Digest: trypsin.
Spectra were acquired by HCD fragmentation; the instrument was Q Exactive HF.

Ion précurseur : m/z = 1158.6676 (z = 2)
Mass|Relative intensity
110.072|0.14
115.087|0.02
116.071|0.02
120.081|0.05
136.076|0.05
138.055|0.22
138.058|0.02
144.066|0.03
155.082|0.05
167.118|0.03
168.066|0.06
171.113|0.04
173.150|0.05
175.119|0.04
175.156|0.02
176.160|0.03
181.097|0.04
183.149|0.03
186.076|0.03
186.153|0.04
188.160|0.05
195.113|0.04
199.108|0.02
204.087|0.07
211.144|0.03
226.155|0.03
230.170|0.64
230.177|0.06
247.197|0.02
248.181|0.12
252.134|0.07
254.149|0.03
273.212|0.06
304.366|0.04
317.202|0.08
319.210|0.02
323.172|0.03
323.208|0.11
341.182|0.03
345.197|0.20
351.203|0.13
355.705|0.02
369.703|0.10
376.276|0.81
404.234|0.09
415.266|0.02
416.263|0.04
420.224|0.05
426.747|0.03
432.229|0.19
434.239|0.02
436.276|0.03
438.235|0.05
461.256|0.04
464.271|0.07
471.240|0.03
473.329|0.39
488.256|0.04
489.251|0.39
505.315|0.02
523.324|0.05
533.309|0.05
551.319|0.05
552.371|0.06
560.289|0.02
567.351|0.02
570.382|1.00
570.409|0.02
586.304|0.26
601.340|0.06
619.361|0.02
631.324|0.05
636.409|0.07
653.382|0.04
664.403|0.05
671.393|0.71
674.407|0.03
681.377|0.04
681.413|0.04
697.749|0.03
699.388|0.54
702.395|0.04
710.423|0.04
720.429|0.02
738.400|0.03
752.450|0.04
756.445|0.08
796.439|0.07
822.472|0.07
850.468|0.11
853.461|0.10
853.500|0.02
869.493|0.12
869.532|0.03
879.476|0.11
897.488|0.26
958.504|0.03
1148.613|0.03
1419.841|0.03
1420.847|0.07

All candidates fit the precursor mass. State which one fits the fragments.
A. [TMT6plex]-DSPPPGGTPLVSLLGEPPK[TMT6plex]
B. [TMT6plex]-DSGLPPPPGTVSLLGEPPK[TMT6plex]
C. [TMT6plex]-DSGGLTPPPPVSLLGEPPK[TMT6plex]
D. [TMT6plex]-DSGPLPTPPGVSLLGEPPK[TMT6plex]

(D)

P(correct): 99%
What each peak is:
* 570.382 = y3
* 376.276 = y1
* 671.393 = a5
* 230.170 = whole tag
* 699.388 = b5
* 473.329 = y2
* 489.251 = b3
* 586.304 = b4
* 897.488 = b7
* 345.197 = b1
* 432.229 = b2
* 351.203 = internal PPGV
* 869.493 = a7
* 879.476 = b7-18
* 404.234 = a2
* 317.202 = a1
* 756.445 = y5
* 252.134 = internal PPG
* 796.439 = b6
* 552.371 = y3-18
* 438.235 = internal PPGVS
* 155.082 = internal GP
* 551.319 = internal PPGVSL
* 195.113 = internal PP
* 461.256 = a3
* 710.423 = y12^2
* 171.113 = internal LG
* 181.097 = internal PT-18
* 681.413 = y4-18
* 681.377 = b5-18
* 653.382 = y11-17^2
* 471.240 = b3-18
* 1419.841 = y12
* 869.532 = y6
* 183.149 = internal PL-28
* 341.182 = internal PGVS
* 1148.613 = b10
* 211.144 = internal PL
* 254.149 = internal PGV
* 167.118 = internal PP-28
* 199.108 = internal PT
* 567.351 = internal PGVSLL